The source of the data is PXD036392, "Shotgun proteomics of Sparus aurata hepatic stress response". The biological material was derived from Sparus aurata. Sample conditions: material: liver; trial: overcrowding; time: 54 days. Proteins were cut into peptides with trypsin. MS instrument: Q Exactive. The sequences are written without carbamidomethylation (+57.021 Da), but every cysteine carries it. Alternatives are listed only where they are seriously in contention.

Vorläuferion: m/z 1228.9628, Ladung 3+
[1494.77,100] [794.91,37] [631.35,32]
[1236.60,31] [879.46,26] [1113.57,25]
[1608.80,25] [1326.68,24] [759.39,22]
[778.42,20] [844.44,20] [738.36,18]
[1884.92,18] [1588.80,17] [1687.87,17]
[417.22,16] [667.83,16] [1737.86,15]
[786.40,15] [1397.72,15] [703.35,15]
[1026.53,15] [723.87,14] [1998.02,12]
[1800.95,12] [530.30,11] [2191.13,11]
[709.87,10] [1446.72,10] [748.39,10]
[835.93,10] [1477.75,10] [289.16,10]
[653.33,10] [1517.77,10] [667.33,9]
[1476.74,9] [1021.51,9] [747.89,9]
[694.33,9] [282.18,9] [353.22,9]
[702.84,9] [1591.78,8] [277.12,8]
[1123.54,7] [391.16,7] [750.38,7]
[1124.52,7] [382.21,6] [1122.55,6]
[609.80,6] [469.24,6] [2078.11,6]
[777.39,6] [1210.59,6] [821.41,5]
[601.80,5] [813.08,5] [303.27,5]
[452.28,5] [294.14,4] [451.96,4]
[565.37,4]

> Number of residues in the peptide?
The peptide has 34 residues.

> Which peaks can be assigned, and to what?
{"289.16": "y2 +NR", "417.22": "y3 +Q", "530.30": "y4 +L", "631.35": "y5 +T", "778.42": "y6 +F", "879.46": "y7 +T", "1026.53": "y8 +F", "1113.57": "y9 +S", "1326.68": "y11 +VN", "1397.72": "y12 +A", "1494.77": "y13 +P", "747.89": "y13²⁺", "1608.80": "y14 +N", "1737.86": "y15 +E", "1884.92": "y16 +F", "1998.02": "y17 +I", "1021.51": "b10", "1122.55": "b11 +T", "1236.60": "b12 +N", "667.33": "b13²⁺ +P", "1446.72": "b14 +L", "723.87": "b14²⁺", "1517.77": "b15 +A", "759.39": "b15²⁺", "1588.80": "b16 +A", "794.91": "b16²⁺", "1687.87": "b17 +V", "844.44": "b17²⁺", "1800.95": "b18 +I", "2191.13": "b21 +FEN", "1210.59": "y10-NH3", "1476.74": "y13-H2O", "1477.75": "y13-NH3", "1591.78": "y14-NH3", "609.80": "b12-H2O²⁺", "750.38": "b15-H2O²⁺", "786.40": "b16-NH3²⁺", "835.93": "b17-NH3²⁺", "277.12": "int FE", "282.18": "int PLA", "353.22": "int PLAA", "382.21": "int NPAV", "391.16": "int FEN", "452.28": "int PLAAV", "469.24": "int PAVNS", "565.37": "int PLAAVI"}

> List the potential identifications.
#1 IGNSLQDHGVTNPLAAVIFENPAVNSFTFTLQNR 0.99

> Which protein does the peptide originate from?
F-lectin (A0A190KRF1), residues 105 to 138.